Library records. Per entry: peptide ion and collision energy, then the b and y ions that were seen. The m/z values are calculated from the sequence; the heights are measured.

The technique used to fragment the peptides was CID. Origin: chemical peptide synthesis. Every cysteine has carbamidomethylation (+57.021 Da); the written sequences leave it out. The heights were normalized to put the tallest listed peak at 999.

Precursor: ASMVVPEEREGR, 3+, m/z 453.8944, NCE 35
159.076 60 b2
290.117 40 b3
323.667 50 y5^2+
361.183 50 y3
389.185 130 b4
436.715 410 y7^2+
486.249 490 y8^2+
488.254 70 b5
535.783 999 y9^2+
601.303 539 y10^2+
644.819 70 y11^2+

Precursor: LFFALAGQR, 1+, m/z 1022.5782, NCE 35
360.199 175 y3
408.228 391 b3
431.236 330 y4
479.265 999 b4
544.320 288 y5
592.349 536 b5
615.357 412 y6
663.386 886 b6
720.408 350 b7
762.426 649 y7
848.466 505 b8
909.494 278 y8

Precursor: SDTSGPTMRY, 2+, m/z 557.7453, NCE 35
182.081 190 y1
203.066 120 b2
304.114 170 b3
334.165 40 y5^2+
338.182 280 y2
362.676 50 y6^2+
391.146 90 b4
406.192 20 y7^2+
448.167 869 b5
456.716 749 y8^2+
467.208 130 b9^2+
469.223 120 y3
514.229 30 y9^2+
545.220 10 b6
570.270 40 y4
646.268 40 b7
667.323 919 y5
724.345 999 y6
777.308 90 b8
811.377 509 y7
912.424 210 y8
933.409 140 b9

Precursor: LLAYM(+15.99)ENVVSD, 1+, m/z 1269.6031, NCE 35
608.311 40 b5
662.299 10 y6
737.354 70 b6
809.335 50 y7
851.397 60 b7
950.465 609 b8
972.398 70 y8
1043.435 20 y9
1049.534 999 b9
1136.566 250 b10
1156.519 20 y10

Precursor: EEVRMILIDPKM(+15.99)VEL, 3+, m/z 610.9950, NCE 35
261.145 40 y2
358.161 20 b3
366.702 40 y6^2+
424.215 40 y7^2+
436.239 40 b7^2+
480.757 290 y8^2+
492.781 70 b8^2+
507.248 20 y4
514.262 40 b4
537.299 110 y9^2+
550.294 100 b9^2+
593.841 110 y10^2+
598.821 50 b10^2+
645.302 30 b5
659.361 10 y11^2+
732.396 110 y6
736.386 100 b12^2+
737.412 30 y12^2+
758.387 30 b6
785.920 220 b13^2+
786.946 110 y13^2+
847.423 80 y7
850.442 999 b14^2+
851.468 430 y14^2+
871.471 40 b7
960.507 90 y8
984.555 40 b8
1073.591 10 y9
1099.582 20 b9

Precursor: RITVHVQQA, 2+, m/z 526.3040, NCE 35
218.114 80 y2
304.187 40 b5^2+
346.172 60 y3
353.722 40 b6^2+
371.240 20 b3
417.751 400 b7^2+
445.241 70 y4
448.253 20 y8^2+
470.309 240 b4
481.780 999 b8^2+
582.299 100 y5
607.367 230 b5
681.368 20 y6
706.436 390 b6
782.416 30 y7
834.494 300 b7
895.500 20 y8